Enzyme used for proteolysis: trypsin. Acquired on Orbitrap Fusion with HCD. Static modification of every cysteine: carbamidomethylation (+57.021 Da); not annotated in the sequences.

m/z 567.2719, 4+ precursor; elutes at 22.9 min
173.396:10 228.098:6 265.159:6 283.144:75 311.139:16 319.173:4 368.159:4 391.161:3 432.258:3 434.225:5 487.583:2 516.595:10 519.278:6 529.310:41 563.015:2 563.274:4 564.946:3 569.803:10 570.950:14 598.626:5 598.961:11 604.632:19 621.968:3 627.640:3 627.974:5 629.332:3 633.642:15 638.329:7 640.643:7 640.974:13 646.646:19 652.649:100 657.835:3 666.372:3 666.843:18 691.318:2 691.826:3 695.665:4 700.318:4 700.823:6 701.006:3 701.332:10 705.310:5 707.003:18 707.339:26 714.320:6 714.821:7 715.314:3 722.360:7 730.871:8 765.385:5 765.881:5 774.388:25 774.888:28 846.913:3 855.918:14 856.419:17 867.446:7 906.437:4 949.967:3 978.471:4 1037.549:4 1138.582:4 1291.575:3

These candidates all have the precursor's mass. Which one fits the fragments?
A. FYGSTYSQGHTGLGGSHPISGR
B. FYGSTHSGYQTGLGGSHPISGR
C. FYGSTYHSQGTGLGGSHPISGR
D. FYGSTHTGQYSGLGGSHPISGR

A, i.e. FYGSTYSQGHTGLGGSHPISGR. Matched b and y ions: 28 for A, 23 for B, 25 for C and 21 for D.

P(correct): 99%
Ions assigned: 265.159 = y5++, 283.144 = a2, 311.139 = b2, 319.173 = y3, 368.159 = b3, 432.258 = y4, 434.225 = y9++, 487.583 = y15+++, 516.595 = y16+++, 519.278 = y11++, 529.310 = y5, 563.015 = parent-NH3++++, 569.803 = y12++, 570.950 = y17+++, 604.632 = y18+++, 629.332 = y13-H2O++, 633.642 = y19+++, 638.329 = y13++, 652.649 = y20+++, 657.835 = y14-H2O++, 666.372 = y6, 666.843 = y14++, 691.318 = b13-H2O++, 691.826 = b13-H2O++ 13C, 700.318 = b13++, 700.823 = b13++ 13C, 707.003 = y21+++, 707.339 = y21+++ 13C, 722.360 = y15-NH3++, 730.871 = y15++, 765.385 = y16-H2O++, 765.881 = y16-NH3++, 774.388 = y16++, 774.888 = y16++ 13C, 846.913 = y17-H2O++, 855.918 = y17++, 856.419 = y17++ 13C, 867.446 = y9, 906.437 = y18++, 949.967 = y19++, 978.471 = y20++, 1037.549 = y11